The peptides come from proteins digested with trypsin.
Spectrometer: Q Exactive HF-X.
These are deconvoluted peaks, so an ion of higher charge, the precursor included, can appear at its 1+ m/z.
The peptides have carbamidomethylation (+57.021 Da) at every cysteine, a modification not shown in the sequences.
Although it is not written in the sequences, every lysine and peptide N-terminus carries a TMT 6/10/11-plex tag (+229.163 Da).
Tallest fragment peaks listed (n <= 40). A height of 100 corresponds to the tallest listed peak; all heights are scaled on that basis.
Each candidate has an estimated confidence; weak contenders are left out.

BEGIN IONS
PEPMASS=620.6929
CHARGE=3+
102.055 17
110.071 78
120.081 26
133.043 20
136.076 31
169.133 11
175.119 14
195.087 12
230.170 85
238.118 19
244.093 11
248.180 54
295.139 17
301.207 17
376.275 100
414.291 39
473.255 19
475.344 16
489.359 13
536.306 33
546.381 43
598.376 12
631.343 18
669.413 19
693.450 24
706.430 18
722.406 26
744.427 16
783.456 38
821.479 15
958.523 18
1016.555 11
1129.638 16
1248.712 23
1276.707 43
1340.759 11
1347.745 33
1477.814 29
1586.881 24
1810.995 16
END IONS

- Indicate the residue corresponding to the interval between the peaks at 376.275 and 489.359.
  The gap comes to 113.084. The residue that fits is leucine or isoleucine (L/I), residue mass 113.084.

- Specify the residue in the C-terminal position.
  K (lysine).

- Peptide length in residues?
  Residues: 14.

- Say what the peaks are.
  y1 at 376.275, y2 at 489.359, y3 at 546.381, y4 at 693.450, b1 at 301.207, b2 at 414.291, b4 at 598.376, b5 at 669.413, b6 at 783.456, imm. E at 102.055, imm. F at 120.081, cleaved tag at 230.170

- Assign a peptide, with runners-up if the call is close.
  ALPSANPGTEFGLK 99%

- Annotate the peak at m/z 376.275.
  m/z: 376.275 | Ion: y1 | Description: the last residue (K), charge 1+

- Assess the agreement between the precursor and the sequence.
  That is an error of +0.6 ppm, since the calculated m/z is 620.6926.

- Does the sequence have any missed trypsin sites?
  There are none.